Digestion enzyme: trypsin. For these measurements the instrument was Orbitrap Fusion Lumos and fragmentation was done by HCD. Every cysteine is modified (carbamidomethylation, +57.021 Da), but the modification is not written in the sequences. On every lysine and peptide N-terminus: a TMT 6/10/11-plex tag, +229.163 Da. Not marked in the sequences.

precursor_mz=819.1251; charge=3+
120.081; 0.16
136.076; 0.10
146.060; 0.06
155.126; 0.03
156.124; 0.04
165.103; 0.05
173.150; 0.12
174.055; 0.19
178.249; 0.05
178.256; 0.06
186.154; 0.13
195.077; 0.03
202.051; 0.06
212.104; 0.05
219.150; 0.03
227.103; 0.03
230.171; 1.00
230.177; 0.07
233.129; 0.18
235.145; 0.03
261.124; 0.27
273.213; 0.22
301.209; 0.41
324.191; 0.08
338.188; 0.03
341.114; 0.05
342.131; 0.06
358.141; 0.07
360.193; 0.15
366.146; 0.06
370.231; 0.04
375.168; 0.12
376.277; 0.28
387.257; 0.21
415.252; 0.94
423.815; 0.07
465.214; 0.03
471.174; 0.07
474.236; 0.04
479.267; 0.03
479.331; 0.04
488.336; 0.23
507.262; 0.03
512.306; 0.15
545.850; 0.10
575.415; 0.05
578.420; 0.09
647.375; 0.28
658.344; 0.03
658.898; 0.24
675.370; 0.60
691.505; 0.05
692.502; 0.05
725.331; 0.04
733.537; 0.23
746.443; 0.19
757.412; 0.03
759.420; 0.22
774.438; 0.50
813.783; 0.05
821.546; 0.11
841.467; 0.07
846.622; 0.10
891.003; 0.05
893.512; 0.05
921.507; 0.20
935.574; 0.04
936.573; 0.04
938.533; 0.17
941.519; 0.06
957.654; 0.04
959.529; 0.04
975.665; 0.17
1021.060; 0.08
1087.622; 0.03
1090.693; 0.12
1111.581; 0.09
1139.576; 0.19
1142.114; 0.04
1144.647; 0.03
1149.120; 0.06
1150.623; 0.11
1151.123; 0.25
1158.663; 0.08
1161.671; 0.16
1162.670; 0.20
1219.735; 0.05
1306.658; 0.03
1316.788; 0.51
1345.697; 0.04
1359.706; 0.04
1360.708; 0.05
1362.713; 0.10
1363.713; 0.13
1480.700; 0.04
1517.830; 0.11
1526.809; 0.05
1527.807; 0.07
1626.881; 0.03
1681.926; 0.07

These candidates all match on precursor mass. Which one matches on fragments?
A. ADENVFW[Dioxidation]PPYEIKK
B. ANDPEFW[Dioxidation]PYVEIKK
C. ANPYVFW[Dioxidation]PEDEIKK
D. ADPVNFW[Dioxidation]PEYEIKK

Which one? C, ANPYVFW[Dioxidation]PEDEIKK.

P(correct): 0.90
Peak assignments:
120.081	imm(F)
136.076	imm(Y)
212.104	int(NP)
227.103	int(PE)
230.171	whole tag
233.129	int(PY-CO)
261.124	int(PY)
273.213	a1
301.209	b1
342.131	int(PED)
360.193	int(PYV)
366.146	int(FW[Dioxidation])
375.168	int(NPY)
376.277	y1
387.257	a2
415.252	b2
423.815	y3++
465.214	int(VFW[Dioxidation])
471.174	int(PEDE)
474.236	int(NPYV)
479.331	y4-H2O++
488.336	y4++
507.262	int(PYVF)
512.306	b3
545.850	y5++
647.375	a4
658.344	b4-NH3
658.898	y7++
675.370	b4
725.331	int(PYVFW[Dioxidation])
733.537	y2
746.443	a5
757.412	b5-NH3
759.420	y8-NH3++
774.438	b5
841.467	y9++
846.622	y3
891.003	y10++
893.512	a6
921.507	b6
941.519	int(PEDEIK)
957.654	y4-H2O
975.665	y4
1021.060	y12++
1090.693	y5
1111.581	a7
1139.576	b7
1219.735	y6
1316.788	y7
1480.700	b10
1517.830	y8-NH3
1681.926	y9